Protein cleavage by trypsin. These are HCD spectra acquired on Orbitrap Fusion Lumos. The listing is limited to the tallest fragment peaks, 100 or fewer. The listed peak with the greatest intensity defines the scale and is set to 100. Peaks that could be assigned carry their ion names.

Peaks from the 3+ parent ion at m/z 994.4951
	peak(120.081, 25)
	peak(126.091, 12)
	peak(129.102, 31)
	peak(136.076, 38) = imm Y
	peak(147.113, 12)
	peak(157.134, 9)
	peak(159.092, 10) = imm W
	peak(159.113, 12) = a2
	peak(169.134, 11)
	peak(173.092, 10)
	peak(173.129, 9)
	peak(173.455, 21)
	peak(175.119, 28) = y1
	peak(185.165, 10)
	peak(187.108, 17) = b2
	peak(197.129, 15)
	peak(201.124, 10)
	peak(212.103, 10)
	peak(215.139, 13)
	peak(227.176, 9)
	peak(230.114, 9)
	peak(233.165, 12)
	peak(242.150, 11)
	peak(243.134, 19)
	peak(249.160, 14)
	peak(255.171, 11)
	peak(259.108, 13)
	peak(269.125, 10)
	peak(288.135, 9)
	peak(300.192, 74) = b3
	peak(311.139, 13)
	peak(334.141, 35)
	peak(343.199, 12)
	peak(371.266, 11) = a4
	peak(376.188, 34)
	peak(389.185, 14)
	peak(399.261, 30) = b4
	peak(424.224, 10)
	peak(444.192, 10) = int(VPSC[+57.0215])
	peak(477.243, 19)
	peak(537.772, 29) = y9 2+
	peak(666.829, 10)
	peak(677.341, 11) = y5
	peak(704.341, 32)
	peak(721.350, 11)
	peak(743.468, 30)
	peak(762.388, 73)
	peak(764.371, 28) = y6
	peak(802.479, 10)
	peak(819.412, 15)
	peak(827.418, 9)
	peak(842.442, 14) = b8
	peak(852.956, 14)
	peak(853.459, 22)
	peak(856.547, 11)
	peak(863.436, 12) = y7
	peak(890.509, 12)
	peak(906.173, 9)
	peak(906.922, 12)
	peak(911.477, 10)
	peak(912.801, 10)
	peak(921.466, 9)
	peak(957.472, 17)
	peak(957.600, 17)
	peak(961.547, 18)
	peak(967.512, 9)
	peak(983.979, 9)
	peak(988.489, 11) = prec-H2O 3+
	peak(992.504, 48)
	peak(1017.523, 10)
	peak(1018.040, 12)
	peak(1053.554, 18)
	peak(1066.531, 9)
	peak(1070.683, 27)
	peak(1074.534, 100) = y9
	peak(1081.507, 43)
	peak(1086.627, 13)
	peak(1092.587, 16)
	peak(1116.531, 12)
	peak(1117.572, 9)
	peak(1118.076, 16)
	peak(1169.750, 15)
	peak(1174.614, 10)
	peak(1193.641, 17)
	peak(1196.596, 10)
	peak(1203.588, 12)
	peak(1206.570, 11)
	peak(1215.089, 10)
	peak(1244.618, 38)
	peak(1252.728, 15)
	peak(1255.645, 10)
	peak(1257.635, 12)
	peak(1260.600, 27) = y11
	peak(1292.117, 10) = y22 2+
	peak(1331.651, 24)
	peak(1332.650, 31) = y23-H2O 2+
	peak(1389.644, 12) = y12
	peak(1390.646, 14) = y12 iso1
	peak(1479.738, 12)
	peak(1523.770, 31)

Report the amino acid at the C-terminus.
R, arginine.

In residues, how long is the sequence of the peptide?
A total of 26 residues.

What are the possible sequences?
- SVLVPSC[+57.0215]VPYTYLIEGEPNVSSTQWR, near certain, 99%

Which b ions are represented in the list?
b2, b3, b4 and b8.

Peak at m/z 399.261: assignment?
That's b4 at m/z 399.261, in other words the first 4 residues (SVLV), charge 1+.